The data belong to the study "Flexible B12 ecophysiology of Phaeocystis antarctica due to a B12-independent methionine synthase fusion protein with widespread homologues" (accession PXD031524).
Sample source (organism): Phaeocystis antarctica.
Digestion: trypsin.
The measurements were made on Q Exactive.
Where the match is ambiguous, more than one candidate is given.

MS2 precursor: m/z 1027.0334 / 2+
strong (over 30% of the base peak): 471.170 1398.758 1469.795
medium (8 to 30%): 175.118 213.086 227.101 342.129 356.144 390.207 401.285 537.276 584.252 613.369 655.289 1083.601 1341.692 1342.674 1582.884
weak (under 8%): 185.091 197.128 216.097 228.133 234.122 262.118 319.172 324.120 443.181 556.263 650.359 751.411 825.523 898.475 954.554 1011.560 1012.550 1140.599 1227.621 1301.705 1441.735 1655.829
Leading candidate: DPEEIAPFAEEVLPDLIR
Probability: 90%
Modified residues: none; Neutral mass: 2052.052 Da; Residues the ladder does not order: D1-P2, F8-A9, V12-L13, P14-D15
Annotated peaks: y1 at 175.118, a2 at 185.091, b2 at 213.086, internal PE at 227.101, b3-H2O at 324.120, b3 at 342.129, internal PEE at 356.144, y3 at 401.285, b4 at 471.170, a5 at 556.263, b5 at 584.252, y5 at 613.369, b6 at 655.289, y7 at 825.523, y8 at 954.554, y9 at 1083.601, y11 at 1301.705, y12 at 1398.758, y13 at 1469.795, y14 at 1582.884